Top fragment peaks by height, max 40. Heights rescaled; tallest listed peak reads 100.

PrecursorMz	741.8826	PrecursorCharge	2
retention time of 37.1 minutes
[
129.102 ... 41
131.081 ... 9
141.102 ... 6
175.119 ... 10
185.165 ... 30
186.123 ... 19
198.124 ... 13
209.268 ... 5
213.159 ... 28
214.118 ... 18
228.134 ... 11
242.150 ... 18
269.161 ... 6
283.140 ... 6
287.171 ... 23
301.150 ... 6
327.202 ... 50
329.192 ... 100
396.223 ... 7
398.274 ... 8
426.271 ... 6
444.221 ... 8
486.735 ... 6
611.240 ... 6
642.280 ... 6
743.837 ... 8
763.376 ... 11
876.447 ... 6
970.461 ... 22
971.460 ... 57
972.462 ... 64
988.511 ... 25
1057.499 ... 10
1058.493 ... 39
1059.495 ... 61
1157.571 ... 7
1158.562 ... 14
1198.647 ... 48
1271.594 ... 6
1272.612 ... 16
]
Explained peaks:
329.192 → y(3)
327.202 → b(3)
185.165 → a(2)
213.159 → b(2)
970.461 → y(9)
175.119 → y(1)
1057.499 → y(10)
398.274 → a(4)
444.221 → y(4)
426.271 → b(4)
283.140 → int(NVS-H2O)
301.150 → int(NVS)
Potential peptides:
1. VLNVSPSNIDDPGR (99%)
Modifications: none | Formula: C62H103N19O23 | Mass error: +2.2 ppm | Matched intensity: 34% | Protein match: Transketolase (RAM_03325, A0A9R0NRC3) | Residues: 39-52 | Species: Amycolatopsis mediterranei | Precursor neutral mass: 1481.751 Da | Residues the ladder does not order: V1-L2, P6-D10, P12-G13

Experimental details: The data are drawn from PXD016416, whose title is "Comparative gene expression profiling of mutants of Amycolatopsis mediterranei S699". The specimen is from Amycolatopsis mediterranei S699. Sample conditions: material: cells. Enzyme used for proteolysis: trypsin. Tandem mass spectra were obtained on Q Exactive.